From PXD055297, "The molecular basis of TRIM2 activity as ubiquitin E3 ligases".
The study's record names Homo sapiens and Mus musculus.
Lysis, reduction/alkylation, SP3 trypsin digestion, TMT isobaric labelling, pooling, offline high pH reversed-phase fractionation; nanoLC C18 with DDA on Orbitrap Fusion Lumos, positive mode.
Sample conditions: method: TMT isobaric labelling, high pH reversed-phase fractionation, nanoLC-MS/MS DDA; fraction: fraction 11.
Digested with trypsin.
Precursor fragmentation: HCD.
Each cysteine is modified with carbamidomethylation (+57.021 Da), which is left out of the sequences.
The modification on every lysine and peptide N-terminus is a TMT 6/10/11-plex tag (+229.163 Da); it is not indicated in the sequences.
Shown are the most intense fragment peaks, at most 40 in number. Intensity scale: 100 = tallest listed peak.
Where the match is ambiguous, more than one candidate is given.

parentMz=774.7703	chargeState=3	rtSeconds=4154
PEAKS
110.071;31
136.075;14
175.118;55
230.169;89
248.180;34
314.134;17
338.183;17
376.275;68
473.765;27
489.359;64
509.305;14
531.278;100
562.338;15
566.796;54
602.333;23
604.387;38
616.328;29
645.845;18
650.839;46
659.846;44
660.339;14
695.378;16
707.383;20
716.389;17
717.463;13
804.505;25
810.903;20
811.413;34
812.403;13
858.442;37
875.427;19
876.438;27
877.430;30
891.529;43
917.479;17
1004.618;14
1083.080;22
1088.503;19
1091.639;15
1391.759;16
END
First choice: EKDDDAVSLSSLDLK [very high]
Theoretical neutral mass: 2321.2935 Da
Share of listed intensity explained: 59%
Source protein: Neuroepithelial cell-transforming gene 1 protein (Net1, Q9Z206)
Protein's organism: Mus musculus
Precursor neutral mass: 2321.289 Da
Residues the ladder does not order: E1-D4
Annotation: intact tag at 230.169, y(1) at 376.275, b(4)++ at 473.765, y(2) at 489.359, b(5)++ at 531.278, b(6)++ at 566.796, y(3) at 604.387, b(7)++ at 616.328, b(8)-H2O++ at 650.839, b(8)++ at 659.846, b(9)-H2O++ at 707.383, b(9)++ at 716.389, y(4) at 717.463, y(5) at 804.505, y(6) at 891.529, b(13)++ at 917.479, y(7) at 1004.618, y(8) at 1091.639